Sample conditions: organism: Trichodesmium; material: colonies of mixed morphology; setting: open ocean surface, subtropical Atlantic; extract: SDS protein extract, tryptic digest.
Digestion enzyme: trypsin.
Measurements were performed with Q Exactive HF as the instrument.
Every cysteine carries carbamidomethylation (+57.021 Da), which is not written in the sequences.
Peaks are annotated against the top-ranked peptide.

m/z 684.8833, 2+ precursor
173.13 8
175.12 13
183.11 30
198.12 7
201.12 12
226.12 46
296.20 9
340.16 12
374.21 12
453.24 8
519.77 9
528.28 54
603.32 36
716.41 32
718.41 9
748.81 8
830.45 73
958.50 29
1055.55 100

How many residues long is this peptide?
12 residues long.

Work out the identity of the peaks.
{"y1": 175.12, "y3": 374.21, "y5": 603.32, "y6": 716.41, "y7": 830.45, "y8": 958.50, "y9": 1055.55, "y9 2+": 528.28, "b2": 201.12, "y9-NH3 2+": 519.77, "b2-H2O": 183.11, "b3-H2O": 296.20, "a2": 173.13, "int. PQ-CO": 198.12, "int. PQ": 226.12, "int. PQN": 340.16, "int. LPQN": 453.24}

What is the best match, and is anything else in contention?
1. VTLPQNLTQAQR (almost certain)

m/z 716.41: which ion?
The peak at m/z 716.41 is y6: the last 6 residues (LTQAQR), charge 1+.